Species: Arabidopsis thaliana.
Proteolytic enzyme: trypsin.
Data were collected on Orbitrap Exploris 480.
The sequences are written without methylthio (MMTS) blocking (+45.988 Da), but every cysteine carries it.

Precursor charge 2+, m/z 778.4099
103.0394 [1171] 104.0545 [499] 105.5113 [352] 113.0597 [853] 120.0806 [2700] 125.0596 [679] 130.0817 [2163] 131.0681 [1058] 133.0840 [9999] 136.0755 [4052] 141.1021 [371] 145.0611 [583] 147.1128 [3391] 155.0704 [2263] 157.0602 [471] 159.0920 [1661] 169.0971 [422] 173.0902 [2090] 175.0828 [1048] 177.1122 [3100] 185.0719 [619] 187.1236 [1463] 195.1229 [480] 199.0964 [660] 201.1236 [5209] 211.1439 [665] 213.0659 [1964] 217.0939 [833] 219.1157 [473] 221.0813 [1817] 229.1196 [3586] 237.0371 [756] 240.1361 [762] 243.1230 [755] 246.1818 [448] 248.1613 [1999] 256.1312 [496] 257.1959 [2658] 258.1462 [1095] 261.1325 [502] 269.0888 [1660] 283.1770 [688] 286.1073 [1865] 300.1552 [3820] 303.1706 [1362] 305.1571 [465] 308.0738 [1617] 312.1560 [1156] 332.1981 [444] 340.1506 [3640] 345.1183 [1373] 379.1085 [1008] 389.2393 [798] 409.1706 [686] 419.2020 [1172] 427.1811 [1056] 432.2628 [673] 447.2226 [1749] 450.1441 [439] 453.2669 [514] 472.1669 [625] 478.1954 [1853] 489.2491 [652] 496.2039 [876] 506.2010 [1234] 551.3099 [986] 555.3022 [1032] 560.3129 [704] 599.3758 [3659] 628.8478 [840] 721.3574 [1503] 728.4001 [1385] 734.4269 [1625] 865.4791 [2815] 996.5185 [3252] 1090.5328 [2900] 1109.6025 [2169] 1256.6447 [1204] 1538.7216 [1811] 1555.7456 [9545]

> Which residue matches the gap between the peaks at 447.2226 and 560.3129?
Observed difference: 113.0903. Matching residue: leucine or isoleucine (L/I). Residue mass: 113.0841.

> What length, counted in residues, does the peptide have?
The peptide is 13 residues long.

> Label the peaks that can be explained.
M immonium at 104.0545; F immonium at 120.0806; y1 at 147.1128; a2 at 201.1236; b2 at 229.1196; y2-H2O at 258.1462; b3 at 300.1552; IAF internal at 332.1981; y3 at 389.2393; b4 at 447.2226; y9++ at 555.3022; b5 at 560.3129; y5 at 599.3758; y7 at 865.4791; y8 at 996.5185; y9 at 1109.6025

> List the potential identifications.
1. DIAFLMHEPLLEK	99%